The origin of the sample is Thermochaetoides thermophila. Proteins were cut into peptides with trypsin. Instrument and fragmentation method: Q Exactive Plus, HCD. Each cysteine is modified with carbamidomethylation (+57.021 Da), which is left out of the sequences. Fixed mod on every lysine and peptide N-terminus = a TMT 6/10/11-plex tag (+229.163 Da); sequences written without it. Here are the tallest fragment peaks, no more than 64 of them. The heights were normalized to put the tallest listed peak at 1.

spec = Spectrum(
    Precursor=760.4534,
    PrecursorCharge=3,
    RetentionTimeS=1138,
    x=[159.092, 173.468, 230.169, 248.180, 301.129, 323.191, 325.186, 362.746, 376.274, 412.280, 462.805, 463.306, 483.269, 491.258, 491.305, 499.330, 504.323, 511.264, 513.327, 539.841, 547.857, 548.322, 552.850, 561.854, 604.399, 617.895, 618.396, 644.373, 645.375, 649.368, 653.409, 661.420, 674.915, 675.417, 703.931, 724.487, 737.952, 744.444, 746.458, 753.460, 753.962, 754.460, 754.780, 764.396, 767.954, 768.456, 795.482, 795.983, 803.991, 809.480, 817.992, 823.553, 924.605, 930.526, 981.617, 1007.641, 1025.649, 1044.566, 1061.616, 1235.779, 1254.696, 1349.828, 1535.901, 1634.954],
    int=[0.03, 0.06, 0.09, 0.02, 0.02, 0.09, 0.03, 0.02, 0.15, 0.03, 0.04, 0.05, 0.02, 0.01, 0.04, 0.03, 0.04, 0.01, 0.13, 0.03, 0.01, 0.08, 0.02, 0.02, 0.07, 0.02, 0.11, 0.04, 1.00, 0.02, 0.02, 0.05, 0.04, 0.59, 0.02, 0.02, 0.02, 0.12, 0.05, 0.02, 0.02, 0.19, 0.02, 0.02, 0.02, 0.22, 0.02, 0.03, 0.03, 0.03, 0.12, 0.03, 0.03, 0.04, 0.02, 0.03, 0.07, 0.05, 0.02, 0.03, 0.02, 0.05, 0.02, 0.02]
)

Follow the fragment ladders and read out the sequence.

For precursor m/z 760.4534 and charge 3+: neutral mass 2278.338 Da.

We read the y series from the C-terminus, starting from water plus a proton (19.018):
y1 376.274: +357.256 = K(+229.16)
y2 491.305: +115.031 = D
y3 548.322: +57.017 = G
y4 645.375: +97.053 = P
y5 744.444: +99.069 = V
y6 930.526: +186.082 = W
y7 1044.566: +114.040 = N
y9 1254.696: +210.130 = a gap, perhaps L/I + P
Intact peptide (MH+) less the final y ion: 1024.65 = a stretch that the mass alone does not identify

For the b series, read from the N-terminus and start from a proton (1.007):
b2 724.487: +723.480 = a gap, perhaps H + K(+229.16), after taking off the terminal +229.16
b3 823.553: +99.066 = V
b4 924.605: +101.052 = T
b5 1025.649: +101.044 = T
b7 1235.779: +210.130 = a gap, perhaps L/I + P
b8 1349.828: +114.049 = N
b9 1535.901: +186.073 = W

Partial sequence: [723.480]VTT[210.130]NWVPGDK.

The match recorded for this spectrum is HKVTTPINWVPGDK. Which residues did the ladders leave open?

The gap of 723.480 is (+229.16)-HK(+229.16), calculated 723.480.
The gap of 210.130 is PI, calculated 210.137.
Its calculated mass is 2278.341 Da, and the precursor gives 2278.338.

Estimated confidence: 99%
Peak identities: imm W at 159.092; intact tag at 230.169; internal-NW at 301.129; y4^2+ at 323.191; internal-PIN at 325.186; b2^2+ at 362.746; y1 at 376.274; b3^2+ at 412.280; b4^2+ at 462.805; y2 at 491.305; b5-H2O^2+ at 504.323; internal-PINW at 511.264; b5^2+ at 513.327; y3 at 548.322; b6-H2O^2+ at 552.850; b6^2+ at 561.854; b7^2+ at 618.396; y4 at 645.375; b8^2+ at 675.417; b2 at 724.487; y5 at 744.444; precursor-NH3^3+ at 754.780; b9^2+ at 768.456; b10-NH3^2+ at 809.480; b10^2+ at 817.992; b3 at 823.553; b4 at 924.605; y6 at 930.526; b5-H2O at 1007.641; b5 at 1025.649; y7 at 1044.566; b7 at 1235.779; y9 at 1254.696; b8 at 1349.828; b9 at 1535.901